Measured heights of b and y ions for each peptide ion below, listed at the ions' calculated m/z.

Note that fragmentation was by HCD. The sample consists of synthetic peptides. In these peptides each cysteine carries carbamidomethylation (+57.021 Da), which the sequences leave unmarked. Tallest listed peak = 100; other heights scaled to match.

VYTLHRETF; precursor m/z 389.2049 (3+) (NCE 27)
166.086 12 y1
263.139 3 b2
267.134 3 y2
345.172 26 y5^2
401.714 24 y6^2
450.240 1 b7^2
452.238 43 y7^2
500.764 1 b8^2
533.769 100 y8^2
552.278 14 y4
689.337 52 y5
802.421 35 y6
903.468 12 y7

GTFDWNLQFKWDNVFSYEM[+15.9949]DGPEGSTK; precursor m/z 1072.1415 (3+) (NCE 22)
248.160 20 y2
335.193 18 y3
392.214 57 y4
607.251 22 b5
618.309 30 y6
658.769 29 y12^2
675.331 69 y7
732.303 72 y13^2
790.358 57 y8
826.878 37 b13^2
876.412 76 b14^2
937.393 53 y9
949.947 24 b15^2
962.437 35 b8
1109.505 24 b9
1229.499 41 y11
1316.531 100 y12
1463.599 83 y13

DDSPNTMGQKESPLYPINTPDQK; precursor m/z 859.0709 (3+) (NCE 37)
147.113 7 y1
231.061 17 b2
275.171 30 y2
318.093 6 b3
390.198 8 y3
408.217 6 y7^2
456.743 14 y8^2
487.251 79 y4
538.275 5 y9^2
588.299 18 y5
702.342 38 y6
761.277 5 b7
815.426 17 y7
815.428 17 y14^2
912.479 100 y8
1075.542 18 y9
1203.495 6 b11
1285.679 10 y11
1290.527 7 b12

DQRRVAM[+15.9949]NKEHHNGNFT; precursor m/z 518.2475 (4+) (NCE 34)
120.066 47 y1
267.134 9 y2
278.651 1 b4^2
415.544 1 b10^3
461.230 13 b11^3
494.243 6 b8^2
506.916 12 b12^3
544.931 9 b13^3
563.938 28 b14^3
601.952 100 b15^3
622.812 3 b10^2
650.975 27 b16^3
691.341 6 b11^2

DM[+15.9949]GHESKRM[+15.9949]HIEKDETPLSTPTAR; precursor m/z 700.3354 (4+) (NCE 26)
222.632 14 y4^2
246.156 2 y2
263.070 3 b2
273.156 4 y5^2
347.204 2 y3
421.740 79 y8^2
444.257 59 y4
472.264 7 y9^2
545.304 25 y5
576.259 3 b14^3
586.193 3 b5
619.274 5 b15^3
632.336 100 y6
652.956 37 b16^3
677.803 6 b11^2
685.307 28 b17^3
723.002 28 b18^3
742.324 6 b12^2
745.420 23 y7
752.012 7 b19^3
781.397 3 y20^3
785.695 8 b20^3
842.473 61 y8
846.091 5 y22^3
863.885 5 b14^2
928.407 10 b15^2
943.521 3 y9
978.931 23 b16^2

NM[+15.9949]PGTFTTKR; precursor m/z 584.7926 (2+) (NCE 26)
175.119 2 y1
262.086 44 b2
359.138 1 b3
404.262 1 y3
405.727 1 y7^2
416.160 1 b4
454.253 25 y8^2
505.309 2 y4
527.771 5 y9^2
652.378 3 y5
753.425 2 y6
810.447 3 y7
907.500 100 y8

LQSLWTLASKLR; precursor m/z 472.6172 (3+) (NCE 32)
175.119 15 y1
208.653 1 y3^2
242.150 35 b2
252.169 3 y4^2
287.687 6 y5^2
288.203 9 y2
329.182 13 b3
344.229 8 y6^2
394.753 15 y7^2
416.298 10 y3
442.266 1 b4
487.793 44 y8^2
503.330 46 y4
544.335 8 y9^2
574.367 99 y5
587.851 37 y10^2
628.345 1 b5
651.880 7 y11^2
687.451 70 y6
729.393 2 b6
788.499 100 y7
974.578 50 y8
1087.662 5 y9
1174.694 2 y10

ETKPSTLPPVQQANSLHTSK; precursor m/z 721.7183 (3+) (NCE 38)
147.113 33 y1
231.098 7 b2
234.145 24 y2
335.193 50 y3
427.735 21 b8^2
456.245 14 b4
472.251 100 y4
585.336 10 y5
644.325 16 b6
672.367 37 y6
703.873 63 y13^2
757.409 85 b7
786.410 44 y7
857.448 60 y8
985.506 35 y9
1050.583 14 b10
1113.565 26 y10
1212.633 11 y11
1309.686 27 y12
1406.739 29 y13